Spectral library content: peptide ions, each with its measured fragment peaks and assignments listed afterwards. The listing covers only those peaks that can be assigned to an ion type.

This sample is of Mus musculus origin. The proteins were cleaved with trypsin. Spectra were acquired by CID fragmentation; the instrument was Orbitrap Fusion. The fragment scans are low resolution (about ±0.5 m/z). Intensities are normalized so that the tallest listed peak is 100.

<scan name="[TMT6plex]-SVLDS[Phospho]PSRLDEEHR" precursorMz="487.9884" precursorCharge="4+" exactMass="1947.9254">
<m_z>380.3 416.3 417.4 463.6 529.5 570.0 644.4 690.4 710.9</m_z>
<RelativeIntensity>8.6 6.7 1.6 100.0 4.6 6.1 2.8 3.3 2.1</RelativeIntensity>
<label>"y9^3+" "b2" "b2 M+1" "precursor-H3PO4^4+" "b3" "y9^2+" "b4" "b10^2+" "y11^2+"</label>
</scan>
Chance of being right: 95%
Alternative assignments: [TMT6plex]-SVLDSPS[Phospho]RLDEEHR - 5%